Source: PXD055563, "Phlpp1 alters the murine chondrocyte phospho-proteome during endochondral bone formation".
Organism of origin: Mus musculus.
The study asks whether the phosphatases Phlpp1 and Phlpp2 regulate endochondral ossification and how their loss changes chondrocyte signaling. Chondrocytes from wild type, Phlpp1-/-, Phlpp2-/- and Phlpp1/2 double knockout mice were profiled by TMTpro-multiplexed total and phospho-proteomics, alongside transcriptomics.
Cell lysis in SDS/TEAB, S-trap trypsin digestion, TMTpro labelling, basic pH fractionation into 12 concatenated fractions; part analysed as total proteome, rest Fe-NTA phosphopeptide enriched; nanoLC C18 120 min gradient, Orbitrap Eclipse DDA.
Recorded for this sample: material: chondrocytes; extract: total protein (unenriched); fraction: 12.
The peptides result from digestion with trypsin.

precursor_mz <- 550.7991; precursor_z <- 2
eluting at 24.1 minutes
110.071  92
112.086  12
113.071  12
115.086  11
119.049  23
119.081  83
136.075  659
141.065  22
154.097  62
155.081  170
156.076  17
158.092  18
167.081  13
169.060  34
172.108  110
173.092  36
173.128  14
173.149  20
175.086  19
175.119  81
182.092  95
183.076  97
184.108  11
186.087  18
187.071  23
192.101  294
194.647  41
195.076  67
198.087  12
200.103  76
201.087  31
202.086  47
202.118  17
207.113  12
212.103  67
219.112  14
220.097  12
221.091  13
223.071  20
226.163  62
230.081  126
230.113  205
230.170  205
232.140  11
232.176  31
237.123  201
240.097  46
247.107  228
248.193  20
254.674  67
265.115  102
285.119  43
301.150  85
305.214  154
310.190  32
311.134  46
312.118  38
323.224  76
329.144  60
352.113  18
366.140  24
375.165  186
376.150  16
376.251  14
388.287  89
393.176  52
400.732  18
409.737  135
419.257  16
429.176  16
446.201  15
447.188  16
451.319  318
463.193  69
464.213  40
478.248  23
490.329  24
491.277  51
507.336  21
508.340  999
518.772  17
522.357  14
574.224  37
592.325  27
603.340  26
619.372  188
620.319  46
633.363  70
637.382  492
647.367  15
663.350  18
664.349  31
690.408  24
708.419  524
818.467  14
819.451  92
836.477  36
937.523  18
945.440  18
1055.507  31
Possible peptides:
- YTQAEGK[TMTpro] (0.99)
Modifications: a TMTpro tag on K7 | Precursor mass error: +0.2 ppm | Explained intensity: 66% | Bonds covered: 6 of 6 | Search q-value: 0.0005 | Protein: Acylphosphatase-1 (Acyp1, P56376) | Residues: 26-32 | Measured neutral mass: 1099.584 Da
Interpreted peaks:
508.34,y2
136.08,imm. Y
708.42,y4
637.38,y3
451.32,y1
247.11,b2-H2O
230.11,int TQ
237.12,a2
619.37,y3-H2O
375.17,b3-H2O
305.21,cleaved tag
409.74,y5-H2O++
172.11,int QA-CO
265.12,b2
183.08,int AE-H2O
819.45,y5-NH3
301.15,int TQA
200.10,int QA
212.10,int TQ-H2O
329.14,int QAE
393.18,b3
311.13,int QAE-H2O
464.21,b4
173.09,int AE-CO
836.48,y5
169.06,int EG-H2O
201.09,int AE
690.41,y4-H2O
490.33,y2-H2O
187.07,int EG
937.52,y6
202.12,int TQ-CO
376.15,b3-NH3
447.19,b4-NH3
446.20,b4-H2O
818.47,y5-H2O